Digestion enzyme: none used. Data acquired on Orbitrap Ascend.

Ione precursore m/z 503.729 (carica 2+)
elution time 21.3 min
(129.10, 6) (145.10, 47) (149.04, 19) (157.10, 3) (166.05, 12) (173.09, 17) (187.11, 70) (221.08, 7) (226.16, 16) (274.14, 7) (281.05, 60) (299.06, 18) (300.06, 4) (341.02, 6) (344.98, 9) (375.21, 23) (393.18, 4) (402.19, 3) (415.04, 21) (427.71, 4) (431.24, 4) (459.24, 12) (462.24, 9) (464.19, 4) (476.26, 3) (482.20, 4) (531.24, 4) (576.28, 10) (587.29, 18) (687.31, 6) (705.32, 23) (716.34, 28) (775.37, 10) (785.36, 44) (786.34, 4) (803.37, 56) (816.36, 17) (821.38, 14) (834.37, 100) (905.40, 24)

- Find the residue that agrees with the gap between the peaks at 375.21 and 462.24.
  Gap of 87.03 observed, consistent with residue mass 87.03 for serine (S).

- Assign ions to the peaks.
  375.21 = y3, 462.24 = y4, 576.28 = y5, 705.32 = y6, 834.37 = y7, 905.40 = y8, 173.09 = b2, 687.31 = y6-H2O, 816.36 = y7-H2O, 145.10 = a2, 274.14 = a3

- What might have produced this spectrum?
  TAEENSPKM (almost certain)